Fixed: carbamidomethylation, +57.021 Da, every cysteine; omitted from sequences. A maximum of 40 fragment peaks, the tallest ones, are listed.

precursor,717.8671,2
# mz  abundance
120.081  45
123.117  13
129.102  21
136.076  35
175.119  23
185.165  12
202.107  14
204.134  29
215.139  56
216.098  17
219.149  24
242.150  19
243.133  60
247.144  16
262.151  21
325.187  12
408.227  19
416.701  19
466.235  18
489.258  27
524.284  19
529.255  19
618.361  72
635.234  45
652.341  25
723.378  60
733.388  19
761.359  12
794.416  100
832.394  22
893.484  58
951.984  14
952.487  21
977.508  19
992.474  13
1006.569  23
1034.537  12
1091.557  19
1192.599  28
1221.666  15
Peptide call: IETGGPFDPLGFGK [0.99]
Chemical formula: C67H99N15O20; Theoretical neutral mass: 1433.7191 Da; Precursor mass error: +0.4 ppm; Intensity explained: 40%; Bond coverage: 8 of 13; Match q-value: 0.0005; Protein match: Light harvesting complex protein (LHCP5, D8LDI3); Protein's organism: Ectocarpus siliculosus; Residues the ladder does not order: I1-E2, P6-F7, P9-L10, G11-F12, G13-K14
Annotated peaks:
Imm-F	120.08
y1-18	129.10
y2	204.13
a2	215.14
int(TGG)	216.10
b2	243.13
y4	408.23
y9^2+	489.26
y6	618.36
y7	733.39
y9	977.51
y10	1034.54
y11	1091.56
y12	1192.60

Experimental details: The material is from Ectocarpus siliculosus. Experimental condition: strain: Ec32; material: histones from isolated nuclei; extract: acid-extracted histones, SDS-PAGE gel band, protease digest. Digested with trypsin. Tandem mass spectra were obtained on Q Exactive HF-X by means of HCD fragmentation.